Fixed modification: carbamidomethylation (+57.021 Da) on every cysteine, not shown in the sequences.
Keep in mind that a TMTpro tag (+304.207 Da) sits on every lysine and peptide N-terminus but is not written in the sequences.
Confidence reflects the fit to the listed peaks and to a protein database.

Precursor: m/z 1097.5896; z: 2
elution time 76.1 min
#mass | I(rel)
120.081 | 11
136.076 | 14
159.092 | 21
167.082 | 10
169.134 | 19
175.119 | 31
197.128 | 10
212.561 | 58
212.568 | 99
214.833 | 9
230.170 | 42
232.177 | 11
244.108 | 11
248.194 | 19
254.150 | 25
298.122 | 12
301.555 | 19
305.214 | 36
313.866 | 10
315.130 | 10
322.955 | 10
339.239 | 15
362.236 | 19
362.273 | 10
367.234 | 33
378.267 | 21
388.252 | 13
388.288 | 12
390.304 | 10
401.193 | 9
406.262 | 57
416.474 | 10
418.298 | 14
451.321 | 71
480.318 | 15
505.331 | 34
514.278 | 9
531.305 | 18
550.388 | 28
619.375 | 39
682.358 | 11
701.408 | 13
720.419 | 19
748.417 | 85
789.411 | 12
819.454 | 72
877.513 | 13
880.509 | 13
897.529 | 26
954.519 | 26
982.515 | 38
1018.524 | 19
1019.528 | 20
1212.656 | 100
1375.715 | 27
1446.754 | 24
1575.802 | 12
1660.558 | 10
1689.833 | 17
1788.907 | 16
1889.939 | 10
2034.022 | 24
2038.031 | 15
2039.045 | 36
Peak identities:
136.076,imm Y
159.092,imm W
169.134,internal PV-CO
175.119,y1
197.128,internal PV
244.108,internal GW
254.150,internal PVG
305.214,whole tag
315.130,internal NEA
367.234,internal PVGI
378.267,a1
401.193,y3-NH3
406.262,b1
480.318,internal PVGII
505.331,b2
514.278,y4-NH3
531.305,y4
619.375,b3
701.408,y6
720.419,a4
748.417,b4
819.454,b5
880.509,y8-NH3
897.529,y8
954.519,a6
982.515,b6
1212.656,y11
1375.715,y12
1446.754,y13
1575.802,y14
1689.833,y15
1788.907,y16
First choice: TVNEAYPSMPVGIIGWR
Reliability: near certain
Modifications: only the fixed ones
Elemental formula: C94[13C]7H157N23[15N]2O27S
Matched intensity: 57%
Cleavages seen: 10 of 16
Protein's organism: Rattus norvegicus
Neutral mass: 2193.165 Da
Stretches of unproven order: P7-M9, P10-V11, G12-I13, I14-W16

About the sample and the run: organism=Rattus norvegicus. Experimental condition: material: whole brain. Protein cleavage by trypsin. Acquisition: HCD on Orbitrap Fusion.